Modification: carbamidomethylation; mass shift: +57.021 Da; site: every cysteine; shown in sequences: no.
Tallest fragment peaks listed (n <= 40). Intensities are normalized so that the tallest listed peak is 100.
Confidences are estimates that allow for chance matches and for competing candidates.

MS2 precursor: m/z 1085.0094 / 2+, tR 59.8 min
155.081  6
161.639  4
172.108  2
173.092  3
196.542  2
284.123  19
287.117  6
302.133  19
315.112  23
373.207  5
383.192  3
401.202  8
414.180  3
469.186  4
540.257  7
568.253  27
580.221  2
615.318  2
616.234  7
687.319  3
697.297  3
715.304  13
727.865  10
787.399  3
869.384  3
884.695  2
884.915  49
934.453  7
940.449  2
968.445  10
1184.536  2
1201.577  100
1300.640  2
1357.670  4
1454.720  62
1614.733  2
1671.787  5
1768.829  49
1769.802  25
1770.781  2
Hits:
1. ATEVPGCPGVPSTETAGQTGPR (confidence 0.99)
Modifications: only the fixed ones | Precursor mass error: -5.8 ppm | Backbone bonds with an ion: 11 of 21 | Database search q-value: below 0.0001 | Taxon: Cricetulus griseus | Precursor neutral mass: 2168.004 Da | Residues the ladder does not order: A1-T2, P11-E14, T15-A16, G17-R22
Ions assigned:
155.081  6 b2-H2O
161.639  4 ?
172.108  2 ?
173.092  3 b2
196.542  2 ?
284.123  19 b3-H2O
287.117  6 ?
302.133  19 b3
315.112  23 int(PGC)
373.207  5 a4
383.192  3 b4-H2O
401.202  8 b4
414.180  3 int(VPGC)
469.186  4 int(PGCPG)
540.257  7 ?
568.253  27 int(PGCPGV)
580.221  2 ?
615.318  2 y6
616.234  7 ?
687.319  3 ?
697.297  3 b7-H2O
715.304  13 b7
727.865  10 y15++
787.399  3 y8
869.384  3 b9
884.695  2 ?
884.915  49 y18++
934.453  7 y19++
940.449  2 a10
968.445  10 b10
1184.536  2 y12-NH3
1201.577  100 y12
1300.640  2 y13
1357.670  4 y14
1454.720  62 y15
1614.733  2 y16
1671.787  5 y17
1768.829  49 y18
1769.802  25 ?
1770.781  2 ?

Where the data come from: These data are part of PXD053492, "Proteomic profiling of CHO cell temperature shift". The sample was sourced from Cricetulus griseus. Recorded for this sample: strain: CHO-K1 (monoclonal antibody producing); material: cells; medium: SFM-II; treatment: temperature shift to 31 °C. Proteins were cut into peptides with trypsin. Acquired on Orbitrap Eclipse with HCD.